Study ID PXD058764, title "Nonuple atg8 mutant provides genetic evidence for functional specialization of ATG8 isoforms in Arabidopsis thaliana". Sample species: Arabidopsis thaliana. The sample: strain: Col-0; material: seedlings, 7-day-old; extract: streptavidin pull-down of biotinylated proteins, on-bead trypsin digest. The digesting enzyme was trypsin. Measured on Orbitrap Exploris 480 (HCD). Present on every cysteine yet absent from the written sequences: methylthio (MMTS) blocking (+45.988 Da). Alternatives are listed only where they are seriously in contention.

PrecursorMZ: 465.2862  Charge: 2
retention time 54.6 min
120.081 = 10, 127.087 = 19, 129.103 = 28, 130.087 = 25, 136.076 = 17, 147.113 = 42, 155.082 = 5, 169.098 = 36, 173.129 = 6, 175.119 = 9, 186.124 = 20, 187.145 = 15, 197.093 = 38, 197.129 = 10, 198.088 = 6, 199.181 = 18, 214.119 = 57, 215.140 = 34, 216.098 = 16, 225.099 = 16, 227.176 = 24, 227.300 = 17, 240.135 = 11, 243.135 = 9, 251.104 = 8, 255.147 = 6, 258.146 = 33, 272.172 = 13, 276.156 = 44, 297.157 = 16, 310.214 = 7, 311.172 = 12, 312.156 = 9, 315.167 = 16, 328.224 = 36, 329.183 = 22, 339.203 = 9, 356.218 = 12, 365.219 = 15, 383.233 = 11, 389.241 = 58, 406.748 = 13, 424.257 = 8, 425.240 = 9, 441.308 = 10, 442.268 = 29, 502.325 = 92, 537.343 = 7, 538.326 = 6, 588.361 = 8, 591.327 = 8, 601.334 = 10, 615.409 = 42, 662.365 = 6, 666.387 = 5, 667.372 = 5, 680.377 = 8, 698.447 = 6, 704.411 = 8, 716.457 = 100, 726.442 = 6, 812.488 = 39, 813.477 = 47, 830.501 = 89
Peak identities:
147.11 → y1
276.16 → y2
389.24 → y3
502.33 → y4
615.41 → y5
716.46 → y6
830.50 → y7
214.12 → b2
315.17 → b3
129.10 → y1-H2O
130.09 → y1-NH3
258.15 → y2-H2O
698.45 → y6-H2O
812.49 → y7-H2O
813.48 → y7-NH3
406.75 → y7-H2O^2
197.09 → b2-NH3
297.16 → b3-H2O
186.12 → a2
187.15 → internal TI-CO
197.13 → internal TI-H2O
198.09 → internal NT-H2O
199.18 → internal IL-CO
215.14 → internal TI
216.10 → internal NT
227.18 → internal IL
243.14 → internal LE
310.21 → internal TIL-H2O
311.17 → internal NTI-H2O
328.22 → internal TIL
329.18 → internal NTI
356.22 → internal LLE
441.31 → internal TILL
442.27 → internal NTIL
Proposed peptides: {"VNTILLEK": "99%"}
Calculated monoisotopic mass: 928.5593 Da
Mass error: -1.6 ppm
Backbone bonds with an ion: 7 of 7
Measured neutral mass: 928.558 Da
Peptide ends: one end was not made by the enzyme